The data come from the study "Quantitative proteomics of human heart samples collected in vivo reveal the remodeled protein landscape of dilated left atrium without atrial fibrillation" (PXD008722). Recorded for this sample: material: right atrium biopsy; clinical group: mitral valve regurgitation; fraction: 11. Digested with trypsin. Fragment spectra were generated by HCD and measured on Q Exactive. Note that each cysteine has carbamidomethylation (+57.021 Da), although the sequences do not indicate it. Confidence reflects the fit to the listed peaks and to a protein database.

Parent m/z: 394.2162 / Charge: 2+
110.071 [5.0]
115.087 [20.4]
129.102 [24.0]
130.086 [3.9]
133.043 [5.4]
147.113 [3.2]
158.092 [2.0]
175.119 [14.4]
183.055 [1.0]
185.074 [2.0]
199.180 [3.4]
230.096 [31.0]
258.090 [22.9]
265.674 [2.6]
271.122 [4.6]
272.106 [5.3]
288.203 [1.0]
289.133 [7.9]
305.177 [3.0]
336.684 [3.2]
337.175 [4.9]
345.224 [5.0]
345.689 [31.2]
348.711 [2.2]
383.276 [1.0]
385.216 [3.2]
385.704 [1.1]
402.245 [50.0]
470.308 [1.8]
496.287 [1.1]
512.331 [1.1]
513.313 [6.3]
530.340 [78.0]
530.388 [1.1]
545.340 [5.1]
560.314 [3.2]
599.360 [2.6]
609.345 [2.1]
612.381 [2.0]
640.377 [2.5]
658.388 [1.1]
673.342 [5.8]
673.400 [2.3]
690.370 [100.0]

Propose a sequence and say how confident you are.
PCKGGIR
Assignment confidence: 99%

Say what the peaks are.
imm C(cam) at 133.043 | y1-NH3 at 158.092 | y1 at 175.119 | a2 at 230.096 | b2 at 258.090 | y5++ at 265.674 | y2 at 288.203 | CK internal at 289.133 | y6-NH3++ at 337.175 | y3 at 345.224 | y6++ at 345.689 | precursor-NH3++ at 385.704 | y4 at 402.245 | y5-NH3 at 513.313 | y5 at 530.340 | y6-NH3 at 673.342 | y6 at 690.370

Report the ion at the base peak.
The ion y6 accounts for m/z 690.370: the last 6 residues (CKGGIR), charge 1+.

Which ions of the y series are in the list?
y1, y2, y3, y4, y5 and y6.